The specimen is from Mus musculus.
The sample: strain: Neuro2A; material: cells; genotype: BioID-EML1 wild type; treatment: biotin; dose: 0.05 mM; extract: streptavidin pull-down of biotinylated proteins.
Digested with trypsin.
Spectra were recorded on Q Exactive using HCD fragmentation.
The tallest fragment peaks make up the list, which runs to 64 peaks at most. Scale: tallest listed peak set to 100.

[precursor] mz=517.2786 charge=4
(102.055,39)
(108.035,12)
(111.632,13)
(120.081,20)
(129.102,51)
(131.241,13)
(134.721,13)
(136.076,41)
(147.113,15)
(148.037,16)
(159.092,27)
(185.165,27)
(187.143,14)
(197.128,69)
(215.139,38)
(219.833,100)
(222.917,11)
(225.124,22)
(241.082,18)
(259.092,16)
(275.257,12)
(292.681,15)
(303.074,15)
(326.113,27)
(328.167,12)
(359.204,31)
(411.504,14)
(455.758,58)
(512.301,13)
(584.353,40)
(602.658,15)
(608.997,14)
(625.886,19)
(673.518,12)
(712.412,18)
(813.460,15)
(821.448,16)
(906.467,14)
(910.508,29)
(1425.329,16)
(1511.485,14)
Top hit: ELEEEWVKLPTGAPKPSR, probability 90%
PTMs: none | Molecular formula: C93H148N24O29 | Mass error: +0.4 ppm | Matched intensity: 37% | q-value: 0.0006 | Protein match: Cytoskeleton-associated protein 5 (Ckap5, A2AGT5) | Protein positions: 213-230 | Order not shown by the fragments: E1-W6, V7-K8, G12-A13, P14-K15, P16-R18
Peaks accounted for:
359.204: y_3
584.353: y_5
292.681: y_5++
712.412: y_7
813.460: y_8
910.508: y_9
455.758: y_9++
512.301: y_10++
625.886: y_12++
225.124: b_2-H2O
102.055: a_1
215.139: a_2
159.092: W immonium